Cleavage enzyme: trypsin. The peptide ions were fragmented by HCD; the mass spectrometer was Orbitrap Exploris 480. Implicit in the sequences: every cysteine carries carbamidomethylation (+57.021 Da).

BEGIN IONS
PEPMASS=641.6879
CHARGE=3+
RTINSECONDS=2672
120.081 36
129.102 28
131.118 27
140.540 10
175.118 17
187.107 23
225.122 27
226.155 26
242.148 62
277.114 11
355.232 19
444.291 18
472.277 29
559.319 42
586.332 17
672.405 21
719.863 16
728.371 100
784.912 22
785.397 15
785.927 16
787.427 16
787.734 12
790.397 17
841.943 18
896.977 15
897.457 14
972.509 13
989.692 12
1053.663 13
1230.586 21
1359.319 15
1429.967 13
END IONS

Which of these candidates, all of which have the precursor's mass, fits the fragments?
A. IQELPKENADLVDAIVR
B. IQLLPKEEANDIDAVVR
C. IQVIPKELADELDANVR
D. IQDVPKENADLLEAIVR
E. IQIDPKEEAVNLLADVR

Chosen: B (IQLLPKEEANDIDAVVR). Compare the matched b and y ions: 3 for A, 11 for B, 2 for C, 2 for D and 4 for E.

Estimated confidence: confident
Ion assignments: y1 at 175.118, b2-17 at 225.122, int PK at 226.155, b2 at 242.148, b3 at 355.232, y4 at 444.291, y5 at 559.319, y6 at 672.405, y13-17^2 at 719.863, y13^2 at 728.371, y14^2 at 784.912, y7 at 787.427, y16-17^2 at 896.977, y9 at 972.509, y11 at 1230.586